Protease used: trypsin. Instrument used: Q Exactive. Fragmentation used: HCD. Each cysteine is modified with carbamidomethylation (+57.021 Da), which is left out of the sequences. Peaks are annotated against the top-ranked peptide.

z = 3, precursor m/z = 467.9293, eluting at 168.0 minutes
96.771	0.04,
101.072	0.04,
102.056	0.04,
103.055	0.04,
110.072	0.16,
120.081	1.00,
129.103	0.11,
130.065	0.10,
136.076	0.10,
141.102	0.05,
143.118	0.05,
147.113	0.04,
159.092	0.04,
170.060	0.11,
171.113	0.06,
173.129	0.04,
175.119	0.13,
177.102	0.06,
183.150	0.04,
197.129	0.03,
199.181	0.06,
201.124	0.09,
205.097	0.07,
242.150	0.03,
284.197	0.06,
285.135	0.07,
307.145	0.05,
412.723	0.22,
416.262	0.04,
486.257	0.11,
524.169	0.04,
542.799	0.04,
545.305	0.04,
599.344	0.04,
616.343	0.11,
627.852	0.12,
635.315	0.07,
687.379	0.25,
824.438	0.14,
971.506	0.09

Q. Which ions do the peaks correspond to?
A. 175.119 (y1 +R) | 416.262 (y3 +LQ) | 545.305 (y4 +E) | 616.343 (y5 +A) | 687.379 (y6 +A) | 824.438 (y7 +H) | 412.723 (y7^2) | 971.506 (y8 +F) | 486.257 (y8^2) | 542.799 (y9^2 +I) | 599.344 (y10^2 +L) | 627.852 (y11^2 +G) | 205.097 (b2 +FG) | 177.102 (a2) | 143.118 (int. GL-28) | 171.113 (int. GL) | 242.150 (int. LQ) | 284.197 (int. GLI) | 285.135 (int. FH) | 101.072 (immonium Q) | 102.056 (immonium E) | 110.072 (immonium H) | 120.081 (immonium F)

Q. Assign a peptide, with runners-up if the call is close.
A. FGLIFHAAELQR
Conf.: 99%